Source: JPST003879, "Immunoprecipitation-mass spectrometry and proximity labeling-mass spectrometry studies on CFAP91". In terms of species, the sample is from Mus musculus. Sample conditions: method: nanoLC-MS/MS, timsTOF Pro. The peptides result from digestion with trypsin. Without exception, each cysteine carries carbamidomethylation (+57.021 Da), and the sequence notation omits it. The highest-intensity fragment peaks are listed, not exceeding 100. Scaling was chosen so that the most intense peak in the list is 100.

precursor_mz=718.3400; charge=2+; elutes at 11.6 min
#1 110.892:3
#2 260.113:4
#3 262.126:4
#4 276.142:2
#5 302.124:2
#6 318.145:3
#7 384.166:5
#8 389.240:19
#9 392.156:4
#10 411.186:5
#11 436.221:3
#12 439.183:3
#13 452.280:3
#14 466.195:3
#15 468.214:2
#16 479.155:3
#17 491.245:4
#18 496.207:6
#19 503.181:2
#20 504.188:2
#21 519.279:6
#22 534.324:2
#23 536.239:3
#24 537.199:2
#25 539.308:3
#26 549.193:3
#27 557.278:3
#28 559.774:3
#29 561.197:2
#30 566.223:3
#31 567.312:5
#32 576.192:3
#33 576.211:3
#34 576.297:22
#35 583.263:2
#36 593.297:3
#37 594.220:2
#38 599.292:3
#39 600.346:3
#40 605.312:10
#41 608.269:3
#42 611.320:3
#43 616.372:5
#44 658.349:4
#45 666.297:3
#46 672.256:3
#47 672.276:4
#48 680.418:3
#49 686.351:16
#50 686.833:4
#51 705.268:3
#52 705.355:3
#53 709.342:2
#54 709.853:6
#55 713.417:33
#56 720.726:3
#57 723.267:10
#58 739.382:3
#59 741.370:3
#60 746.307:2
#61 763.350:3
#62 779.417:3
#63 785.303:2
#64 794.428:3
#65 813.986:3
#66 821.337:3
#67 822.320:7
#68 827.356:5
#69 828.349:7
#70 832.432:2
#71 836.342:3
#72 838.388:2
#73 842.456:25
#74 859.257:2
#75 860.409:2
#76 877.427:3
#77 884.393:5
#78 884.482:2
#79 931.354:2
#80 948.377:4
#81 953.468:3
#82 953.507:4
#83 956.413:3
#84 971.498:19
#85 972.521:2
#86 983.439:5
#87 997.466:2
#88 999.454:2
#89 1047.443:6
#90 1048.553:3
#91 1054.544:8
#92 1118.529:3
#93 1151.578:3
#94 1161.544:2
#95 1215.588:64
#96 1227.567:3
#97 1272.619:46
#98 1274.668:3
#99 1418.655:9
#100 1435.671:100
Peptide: YGPM[Oxidation]EEPQVIEK
Reliability: 99%
Competing matches: none
Molecular formula: C63H98N14O22S
Calculated monoisotopic mass: 1434.6701 Da
Mass error: -3.2 ppm
Bond coverage: 9 of 11
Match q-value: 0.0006
Source protein: Phospholipid hydroperoxide glutathione peroxidase GPX4 (Gpx4, O70325)
Position in protein: 180-191
Species: Mus musculus
Neutral mass: 1434.665 Da
Residues whose order the peaks leave open: I10-K12
Peak assignments: b3 = 318.145; y3 = 389.240; internal PM[Oxidation]EE = 503.181; y9^2+ = 559.774; internal PQVIE = 567.312; b5-18 = 576.211; b5 = 594.220; y10-18^2+ = 599.292; y5 = 616.372; b6-18 = 705.268; p-18^2+ = 709.342; y6 = 713.417; b6 = 723.267; y7 = 842.456; b8-17 = 931.354; b8 = 948.377; y8-18 = 953.507; y8 = 971.498; b9 = 1047.443; y9-64 = 1054.544; y9 = 1118.529; y10 = 1215.588; y11 = 1272.619; p = 1435.671